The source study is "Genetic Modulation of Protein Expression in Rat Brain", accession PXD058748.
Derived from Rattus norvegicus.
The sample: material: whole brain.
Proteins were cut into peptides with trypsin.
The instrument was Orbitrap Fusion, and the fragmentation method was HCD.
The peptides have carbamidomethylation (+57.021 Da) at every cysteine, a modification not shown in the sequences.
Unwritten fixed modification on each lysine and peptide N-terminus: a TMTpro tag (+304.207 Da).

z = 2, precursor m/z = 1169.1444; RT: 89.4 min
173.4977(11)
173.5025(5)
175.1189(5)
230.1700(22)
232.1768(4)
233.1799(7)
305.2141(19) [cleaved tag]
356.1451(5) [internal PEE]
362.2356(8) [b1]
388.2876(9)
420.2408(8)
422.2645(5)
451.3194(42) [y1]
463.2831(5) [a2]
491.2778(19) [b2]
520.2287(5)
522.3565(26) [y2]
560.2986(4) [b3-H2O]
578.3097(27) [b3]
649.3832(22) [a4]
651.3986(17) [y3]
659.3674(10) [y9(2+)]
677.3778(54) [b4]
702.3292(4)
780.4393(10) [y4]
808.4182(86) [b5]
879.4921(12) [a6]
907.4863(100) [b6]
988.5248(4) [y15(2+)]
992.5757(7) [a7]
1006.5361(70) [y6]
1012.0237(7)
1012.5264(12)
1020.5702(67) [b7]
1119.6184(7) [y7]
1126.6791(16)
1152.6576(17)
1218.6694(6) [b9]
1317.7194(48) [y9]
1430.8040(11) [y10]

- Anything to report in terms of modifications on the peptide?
  The answer is no.

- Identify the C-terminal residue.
  K, lysine.

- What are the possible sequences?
  - GESVMVLPTLPEEEAK [0.99]